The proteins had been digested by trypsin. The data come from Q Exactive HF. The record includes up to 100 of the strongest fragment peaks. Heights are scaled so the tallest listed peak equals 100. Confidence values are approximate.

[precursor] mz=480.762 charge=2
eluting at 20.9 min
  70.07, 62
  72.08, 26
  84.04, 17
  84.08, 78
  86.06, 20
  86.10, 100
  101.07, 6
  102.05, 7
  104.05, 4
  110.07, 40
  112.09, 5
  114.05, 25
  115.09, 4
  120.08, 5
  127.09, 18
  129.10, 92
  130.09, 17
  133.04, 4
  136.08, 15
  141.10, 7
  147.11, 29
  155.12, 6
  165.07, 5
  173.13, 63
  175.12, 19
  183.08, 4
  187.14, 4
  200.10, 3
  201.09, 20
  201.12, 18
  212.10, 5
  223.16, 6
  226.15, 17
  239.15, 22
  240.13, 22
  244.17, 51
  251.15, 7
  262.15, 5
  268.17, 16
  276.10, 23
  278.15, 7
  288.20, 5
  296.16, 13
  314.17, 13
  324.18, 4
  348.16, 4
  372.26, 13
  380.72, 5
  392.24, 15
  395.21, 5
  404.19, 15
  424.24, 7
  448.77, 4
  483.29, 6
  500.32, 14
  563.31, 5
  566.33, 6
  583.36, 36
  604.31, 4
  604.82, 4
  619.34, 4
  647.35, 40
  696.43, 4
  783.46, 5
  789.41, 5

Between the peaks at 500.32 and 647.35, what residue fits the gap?
The residue matching the gap of 147.03 is methionine (M) with oxidation, residue mass 147.04.

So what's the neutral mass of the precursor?
By the relation M = (m/z − 1.00728) × 2, M is 959.509 Da.

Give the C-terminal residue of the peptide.
Lysine (K).

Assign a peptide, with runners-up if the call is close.
[Acetyl]-ASLM[Oxidation]QKPK
Posterior probability: 0.99

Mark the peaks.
{"147.11": "y1", "244.17": "y2", "372.26": "y3", "500.32": "y4", "647.35": "y5", "324.18": "y5^2", "380.72": "y6^2", "424.24": "y7^2", "114.05": "b1", "201.09": "b2", "314.17": "b3", "129.10": "y1-H2O", "130.09": "y1-NH3", "226.15": "y2-H2O", "483.29": "y4-NH3", "583.36": "y5-CH4SO", "392.24": "y7-CH4SO^2", "183.08": "b2-H2O", "296.16": "b3-H2O", "86.06": "a1", "348.16": "int. SLM[Oxidation]", "404.19": "int. M[Oxidation]QK", "70.07": "imm(P)", "84.04": "imm(Q-NH3)", "84.08": "imm(K-NH3)", "86.10": "imm(L/I)", "101.07": "imm(Q)", "104.05": "imm(M)"}

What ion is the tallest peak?
The ion imm(L/I) accounts for m/z 86.10: the immonium ion of leucine or isoleucine.

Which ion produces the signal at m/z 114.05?
The signal at m/z 114.05 corresponds to b1, namely the first residue (A), charge 1+.

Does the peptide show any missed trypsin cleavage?
No.

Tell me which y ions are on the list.
y1, y2, y3, y4, y5, y6 and y7.